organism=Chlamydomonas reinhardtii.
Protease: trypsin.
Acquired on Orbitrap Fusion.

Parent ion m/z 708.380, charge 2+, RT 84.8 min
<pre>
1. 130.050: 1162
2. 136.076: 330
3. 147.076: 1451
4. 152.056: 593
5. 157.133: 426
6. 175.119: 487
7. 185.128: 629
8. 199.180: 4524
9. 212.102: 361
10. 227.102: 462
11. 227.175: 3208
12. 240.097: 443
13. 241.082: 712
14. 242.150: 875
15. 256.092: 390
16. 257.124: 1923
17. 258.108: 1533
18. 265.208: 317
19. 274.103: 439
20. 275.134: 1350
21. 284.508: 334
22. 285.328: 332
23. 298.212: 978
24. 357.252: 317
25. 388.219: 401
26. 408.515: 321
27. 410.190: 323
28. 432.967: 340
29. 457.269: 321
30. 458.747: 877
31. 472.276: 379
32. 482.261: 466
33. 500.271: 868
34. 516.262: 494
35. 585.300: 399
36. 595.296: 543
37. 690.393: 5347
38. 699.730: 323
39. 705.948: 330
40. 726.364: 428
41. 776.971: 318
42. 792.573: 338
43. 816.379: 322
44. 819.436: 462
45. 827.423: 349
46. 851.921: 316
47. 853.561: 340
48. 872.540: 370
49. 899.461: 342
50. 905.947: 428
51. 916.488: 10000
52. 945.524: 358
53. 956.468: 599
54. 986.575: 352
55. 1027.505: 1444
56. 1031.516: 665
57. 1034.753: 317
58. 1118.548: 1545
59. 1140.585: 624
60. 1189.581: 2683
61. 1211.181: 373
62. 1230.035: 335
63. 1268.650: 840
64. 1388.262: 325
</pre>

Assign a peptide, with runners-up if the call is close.
LLASDPEPGTIFR, probability 0.99

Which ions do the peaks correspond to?
175.119 -> y1+ | 690.393 -> y6+ | 819.436 -> y7+ | 916.488 -> y8+ | 458.747 -> y8++ | 1031.516 -> y9+ | 516.262 -> y9++ | 1118.548 -> y10+ | 1189.581 -> y11+ | 595.296 -> y11++ | 227.175 -> b2+ | 298.212 -> b3+ | 500.271 -> b5+ | 726.364 -> b7+ | 899.461 -> y8-NH3+ | 482.261 -> b5-H2O+ | 199.180 -> a2+ | 472.276 -> a5+ | 157.133 -> int LA-CO | 185.128 -> int LA | 227.102 -> int PE | 256.092 -> int ASD-H2O | 274.103 -> int ASD

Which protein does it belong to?
polyribonucleotide nucleotidyltransferase (PNP, Q1G2Y1), residues 722 to 734; the same sequence is also encoded elsewhere (other genes: 1).